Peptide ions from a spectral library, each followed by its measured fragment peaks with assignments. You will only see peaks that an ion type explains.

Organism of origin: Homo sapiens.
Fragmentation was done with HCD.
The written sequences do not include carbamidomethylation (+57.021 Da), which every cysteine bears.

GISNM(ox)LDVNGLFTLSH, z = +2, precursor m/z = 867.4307
110.072	53	Imm-H
120.081	17	Imm-F
143.118	41	a(2)
156.077	100	y(1)
171.113	19	b(2)
202.082	19	internal-SN
225.098	48	y(2)-H2O
233.131	10	internal-M(ox)L-CO
243.109	95	y(2)
261.127	9	internal-M(ox)L
262.085	27	internal-NM(ox)
285.155	9	internal-NGL
331.107	15	internal-SNM(ox)-H2O
349.118	34	internal-SNM(ox)
356.194	34	y(3)
376.156	8	internal-M(ox)LD
455.226	15	b(5)-CH4SO
457.239	62	y(4)
502.194	30	b(5)-NH3
519.226	15	b(5)
586.297	16	y(5)-H2O
604.309	62	y(5)
717.389	16	y(6)
774.417	43	y(7)
888.458	49	y(8)
987.530	48	y(9)
1102.552	62	y(10)
1215.647	33	y(11)
How sure: almost certain, 99%

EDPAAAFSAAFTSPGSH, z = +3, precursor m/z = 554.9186
110.071	8	Imm-H
120.081	85	Imm-F
156.077	25	y(1)
169.097	10	internal-PA
225.098	7	y(2)-H2O
227.066	10	b(2)-H2O
240.134	13	internal-PAA
243.109	13	y(2)
245.077	9	b(2)
300.128	8	y(3)
311.171	11	internal-PAAA
324.119	14	b(3)-H2O
379.173	10	y(4)-H2O
395.155	20	b(4)-H2O
397.183	100	y(4)
458.243	7	internal-PAAAF
466.195	24	b(5)-H2O
537.230	17	b(6)-H2O
585.263	33	y(6)
702.310	9	b(7)
714.317	10	y(7)-H2O
732.330	29	y(7)
771.326	10	b(8)-H2O
789.342	7	b(8)
803.368	15	y(8)
How sure: almost certain, 99%

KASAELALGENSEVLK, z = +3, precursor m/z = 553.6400
129.103	9	y(1)-H2O
147.114	11	y(1)
159.077	7	internal-AS
187.073	10	internal-GE
260.199	12	y(2)
359.268	9	y(3)
487.255	24	b(5)
575.343	14	y(5)
582.330	5	b(6)-H2O
600.339	49	b(6)
643.382	8	a(7)
653.365	9	b(7)-H2O
671.376	100	b(7)
689.387	34	y(6)
784.461	10	b(8)
818.430	18	y(7)
841.485	7	b(9)
858.431	10	y(8)-NH3
875.452	91	y(8)
988.538	20	y(9)
How sure: almost certain, 99%